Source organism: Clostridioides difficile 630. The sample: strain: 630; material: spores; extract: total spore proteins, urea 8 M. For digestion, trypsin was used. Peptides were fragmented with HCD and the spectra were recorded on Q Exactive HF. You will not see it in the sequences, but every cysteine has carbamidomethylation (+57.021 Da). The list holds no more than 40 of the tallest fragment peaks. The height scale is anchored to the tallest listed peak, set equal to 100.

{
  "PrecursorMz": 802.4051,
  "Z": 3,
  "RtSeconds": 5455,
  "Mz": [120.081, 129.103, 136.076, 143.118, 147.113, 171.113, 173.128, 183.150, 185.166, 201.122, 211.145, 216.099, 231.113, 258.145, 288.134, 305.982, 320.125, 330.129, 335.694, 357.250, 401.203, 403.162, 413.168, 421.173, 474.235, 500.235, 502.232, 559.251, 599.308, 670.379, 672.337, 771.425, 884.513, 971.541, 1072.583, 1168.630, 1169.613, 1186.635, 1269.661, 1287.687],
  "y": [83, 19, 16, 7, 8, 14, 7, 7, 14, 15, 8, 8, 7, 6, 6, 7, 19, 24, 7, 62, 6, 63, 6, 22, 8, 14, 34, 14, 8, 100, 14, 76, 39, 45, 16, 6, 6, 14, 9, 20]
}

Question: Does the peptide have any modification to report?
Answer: Yes, report deamidation on N1.

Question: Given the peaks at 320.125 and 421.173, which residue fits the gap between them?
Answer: Gap: 101.048 | Match: threonine (T) | Residue mass: 101.048

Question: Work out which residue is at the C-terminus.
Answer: Lysine, symbol K.

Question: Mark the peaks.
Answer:
* 147.113 = y1
* 357.250 = y3
* 670.379 = y6
* 335.694 = y6++
* 771.425 = y7
* 884.513 = y8
* 971.541 = y9
* 1072.583 = y10
* 1186.635 = y11
* 1287.687 = y12
* 320.125 = b3
* 421.173 = b4
* 129.103 = y1-H2O
* 1168.630 = y11-H2O
* 1169.613 = y11-NH3
* 1269.661 = y12-H2O
* 403.162 = b4-H2O
* 502.232 = b5-H2O
* 559.251 = b6-H2O
* 672.337 = b7-H2O
* 143.118 = int(GI-CO)
* 171.113 = int(GI)
* 173.128 = int(TV-CO)
* 183.150 = int(PI-CO)
* 201.122 = int(TV)
* 211.145 = int(PI)
* 216.099 = int(TN)
* 258.145 = int(TVG)
* 330.129 = int(VDD)
* 120.081 = F immonium

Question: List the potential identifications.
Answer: N[+0.9840]GFTVGIVDDVTNTSLTPSEPIK [0.98]

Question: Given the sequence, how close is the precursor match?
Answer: Calculated m/z 802.4076 implies an error of -3.1 ppm.

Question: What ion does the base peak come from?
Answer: The signal at m/z 670.379 is annotated y6: the last 6 residues (PSEPIK), charge 1+.

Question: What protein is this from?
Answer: Pyruvate:ferredoxin oxidoreductase (pfo, Q183B6), residues 388 to 410.

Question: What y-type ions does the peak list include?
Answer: y1, y3, y6, y7, y8, y9, y10, y11 and y12.